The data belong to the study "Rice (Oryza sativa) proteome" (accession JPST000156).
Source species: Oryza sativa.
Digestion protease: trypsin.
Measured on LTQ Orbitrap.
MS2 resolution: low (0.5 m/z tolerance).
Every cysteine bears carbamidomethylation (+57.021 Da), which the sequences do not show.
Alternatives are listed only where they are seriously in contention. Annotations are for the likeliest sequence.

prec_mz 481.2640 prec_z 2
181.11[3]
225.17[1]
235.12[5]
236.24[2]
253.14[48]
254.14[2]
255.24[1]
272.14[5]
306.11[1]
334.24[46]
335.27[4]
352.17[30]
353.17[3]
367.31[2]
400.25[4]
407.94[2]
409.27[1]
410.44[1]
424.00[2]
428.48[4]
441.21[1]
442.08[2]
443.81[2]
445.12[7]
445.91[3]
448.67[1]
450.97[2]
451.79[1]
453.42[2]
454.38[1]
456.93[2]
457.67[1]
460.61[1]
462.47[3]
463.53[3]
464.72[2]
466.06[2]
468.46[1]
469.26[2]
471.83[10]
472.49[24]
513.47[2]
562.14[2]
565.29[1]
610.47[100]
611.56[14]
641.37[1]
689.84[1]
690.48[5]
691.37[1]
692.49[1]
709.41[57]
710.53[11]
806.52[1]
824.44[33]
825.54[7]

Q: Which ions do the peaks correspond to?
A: 272.14 y2+ +PR; 400.25 y3+ +Q; 513.47 y4+ +L; 610.47 y5+ +P; 709.41 y6+ +V; 824.44 y7+ +D; 253.14 b2+ +HD; 352.17 b3+ +V; 690.48 b6+ +PLQ; 235.12 b2-H2O+; 334.24 b3-H2O+; 472.49 parent-H2O++; 353.17 b3+ isotope; 611.56 y5+ isotope; 691.37 b6+ isotope; 710.53 y6+ isotope; 825.54 y7+ isotope

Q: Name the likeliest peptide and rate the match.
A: HDVPLQPR (prob. 99%)

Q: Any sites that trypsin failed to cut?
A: None were missed.

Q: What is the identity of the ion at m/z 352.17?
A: The signal at m/z 352.17 corresponds to b3+, namely the first 3 residues (HDV), charge 1+.

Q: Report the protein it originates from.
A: RRM domain-containing protein (OsJ_20124, B9FRH4), residues 49 to 56 (shared; other genes: 1).

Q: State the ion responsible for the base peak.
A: m/z 610.47 corresponds to y5+, i.e. the last 5 residues (PLQPR), charge 1+.